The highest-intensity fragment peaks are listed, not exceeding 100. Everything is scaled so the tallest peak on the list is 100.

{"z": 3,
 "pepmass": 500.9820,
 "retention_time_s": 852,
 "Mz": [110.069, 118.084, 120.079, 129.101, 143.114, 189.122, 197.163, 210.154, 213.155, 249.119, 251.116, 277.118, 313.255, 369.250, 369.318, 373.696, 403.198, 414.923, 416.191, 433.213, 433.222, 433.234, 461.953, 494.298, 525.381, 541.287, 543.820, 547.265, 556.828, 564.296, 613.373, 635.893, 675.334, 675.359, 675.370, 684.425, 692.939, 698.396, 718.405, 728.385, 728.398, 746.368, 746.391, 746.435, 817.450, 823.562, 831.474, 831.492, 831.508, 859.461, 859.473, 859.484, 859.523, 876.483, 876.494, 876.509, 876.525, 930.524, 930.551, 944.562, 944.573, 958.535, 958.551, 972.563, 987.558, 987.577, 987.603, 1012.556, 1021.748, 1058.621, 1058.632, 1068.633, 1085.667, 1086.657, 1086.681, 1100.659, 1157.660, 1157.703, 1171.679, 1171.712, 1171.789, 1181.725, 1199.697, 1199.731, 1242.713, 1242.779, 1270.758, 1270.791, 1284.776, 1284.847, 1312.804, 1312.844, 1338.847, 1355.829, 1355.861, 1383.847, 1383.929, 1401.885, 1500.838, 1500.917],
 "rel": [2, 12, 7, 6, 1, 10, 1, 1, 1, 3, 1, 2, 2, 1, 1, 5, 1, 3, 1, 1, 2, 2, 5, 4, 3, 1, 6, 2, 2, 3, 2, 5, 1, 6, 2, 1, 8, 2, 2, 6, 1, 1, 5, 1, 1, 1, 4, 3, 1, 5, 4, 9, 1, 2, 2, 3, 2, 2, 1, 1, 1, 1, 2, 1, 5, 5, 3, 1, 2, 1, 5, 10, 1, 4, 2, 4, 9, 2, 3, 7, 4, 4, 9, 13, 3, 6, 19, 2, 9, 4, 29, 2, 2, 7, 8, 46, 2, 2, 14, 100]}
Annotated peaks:
118.084	y1+
120.079	immonium F
189.122	y2+
249.119	a2+
277.118	b2+
373.696	b6++
416.191	b3-NH3+
433.222	b3+
494.298	b8++
543.820	b9++
547.265	b4+
675.359	b5+
718.405	a6+
728.385	b6-H2O+
746.391	b6+
831.492	a7+
859.473	b7+
987.577	b8+
1058.632	a9+
1068.633	b9-H2O+
1086.657	b9+
1181.725	b10-H2O+
1199.731	b10+
1312.804	b11+
1355.861	a12+
1383.847	b12+
1500.917	precursor+
Candidates, best first:
1) FERNKAIKVIIAV (secure, 99%)
PTMs: none
Chemical formula: C70H121N19O17
Neutral mass: 1499.924 Da
Order taken from the database: F1-E2

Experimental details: The sample comes from Homo sapiens. Recorded for this sample: run type: fraction series; strain: IHW09061; material: HLA-homozygous B lymphoblastoid cells; medium: RPMI with 15% fetal bovine serum and sodium pyruvate; extract: HLA-DQ-bound peptides (SPVL3 antibody affinity eluate); fraction: RP-HPLC fraction 22. Digestion: none; peptides measured without protease treatment. What were the spectra measured on? TripleTOF 5600.